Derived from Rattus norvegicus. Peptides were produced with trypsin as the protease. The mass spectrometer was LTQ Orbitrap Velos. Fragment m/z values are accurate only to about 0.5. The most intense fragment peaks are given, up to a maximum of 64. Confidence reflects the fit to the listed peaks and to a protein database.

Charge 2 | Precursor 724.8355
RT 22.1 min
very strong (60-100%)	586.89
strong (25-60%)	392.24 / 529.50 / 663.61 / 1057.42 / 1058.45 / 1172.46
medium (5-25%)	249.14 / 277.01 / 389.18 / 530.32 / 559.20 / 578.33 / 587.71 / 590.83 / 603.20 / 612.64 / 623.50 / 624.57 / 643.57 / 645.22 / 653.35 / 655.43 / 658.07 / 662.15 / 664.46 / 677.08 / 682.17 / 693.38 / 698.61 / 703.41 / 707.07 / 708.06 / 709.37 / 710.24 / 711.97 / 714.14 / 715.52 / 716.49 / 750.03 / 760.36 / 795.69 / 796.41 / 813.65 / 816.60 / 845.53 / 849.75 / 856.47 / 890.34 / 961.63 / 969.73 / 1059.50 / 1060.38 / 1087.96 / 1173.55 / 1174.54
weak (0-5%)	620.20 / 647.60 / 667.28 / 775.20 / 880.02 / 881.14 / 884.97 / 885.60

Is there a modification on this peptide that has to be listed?
No.

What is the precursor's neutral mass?
1447.656 Da, i.e. (m/z − 1.00728) × 2.

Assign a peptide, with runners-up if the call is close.
YLDPNDQDVVDR
Match probability: 99%

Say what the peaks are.
389.18 → y3
1057.42 → y9
529.50 → y9^2+
1172.46 → y10
586.89 → y10^2+
643.57 → y11^2+
277.01 → b2
392.24 → b3
1060.38 → b9
249.14 → a2
1058.45 → y9 iso1
1173.55 → y10 iso1